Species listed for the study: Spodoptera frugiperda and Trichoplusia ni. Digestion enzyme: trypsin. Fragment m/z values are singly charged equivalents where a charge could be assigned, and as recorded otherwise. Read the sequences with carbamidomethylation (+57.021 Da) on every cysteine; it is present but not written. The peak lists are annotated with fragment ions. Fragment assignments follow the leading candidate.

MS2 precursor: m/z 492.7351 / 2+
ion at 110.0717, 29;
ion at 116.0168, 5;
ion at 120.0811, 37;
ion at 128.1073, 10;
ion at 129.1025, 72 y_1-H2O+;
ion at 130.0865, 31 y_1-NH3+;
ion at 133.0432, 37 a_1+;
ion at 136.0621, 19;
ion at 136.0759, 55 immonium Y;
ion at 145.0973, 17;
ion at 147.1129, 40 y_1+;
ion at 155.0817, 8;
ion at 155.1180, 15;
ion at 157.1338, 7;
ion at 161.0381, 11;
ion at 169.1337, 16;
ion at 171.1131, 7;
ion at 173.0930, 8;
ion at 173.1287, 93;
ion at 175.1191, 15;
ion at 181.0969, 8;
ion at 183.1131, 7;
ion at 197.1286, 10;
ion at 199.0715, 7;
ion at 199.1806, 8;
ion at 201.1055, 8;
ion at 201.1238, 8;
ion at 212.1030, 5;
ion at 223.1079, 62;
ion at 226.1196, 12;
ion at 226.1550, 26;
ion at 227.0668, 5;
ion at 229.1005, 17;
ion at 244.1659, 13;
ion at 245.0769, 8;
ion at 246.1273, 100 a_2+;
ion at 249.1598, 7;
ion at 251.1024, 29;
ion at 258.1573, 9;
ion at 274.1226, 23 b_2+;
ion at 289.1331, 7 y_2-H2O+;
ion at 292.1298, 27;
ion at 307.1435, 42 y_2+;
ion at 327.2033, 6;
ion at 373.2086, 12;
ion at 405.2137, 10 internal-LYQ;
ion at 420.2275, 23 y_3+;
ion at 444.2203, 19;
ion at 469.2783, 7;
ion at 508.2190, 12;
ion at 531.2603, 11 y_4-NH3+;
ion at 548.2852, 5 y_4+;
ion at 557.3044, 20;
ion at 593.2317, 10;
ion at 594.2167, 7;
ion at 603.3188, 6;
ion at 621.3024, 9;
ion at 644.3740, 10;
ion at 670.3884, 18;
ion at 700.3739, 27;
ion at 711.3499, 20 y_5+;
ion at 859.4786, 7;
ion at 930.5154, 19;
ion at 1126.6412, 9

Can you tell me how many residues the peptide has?
Number of residues: 7.

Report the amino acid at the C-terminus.
That is lysine (K).

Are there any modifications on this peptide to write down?
The answer is no.

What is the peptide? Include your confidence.
CLYQLCK (secure, 99%)

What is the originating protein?
tRNA-dihydrouridine(16/17) synthase [NAD(P)(+)] (LOC118266732, A0A9R0D0I6, Spodoptera frugiperda), residues 419 to 425; number of other genes with the same peptide: 2.

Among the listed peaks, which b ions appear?
b2.

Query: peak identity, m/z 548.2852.
The peak at m/z 548.2852 comes from y_4+, that is, the last 4 residues (QLCK), charge 1+.

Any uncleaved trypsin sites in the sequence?
No, none.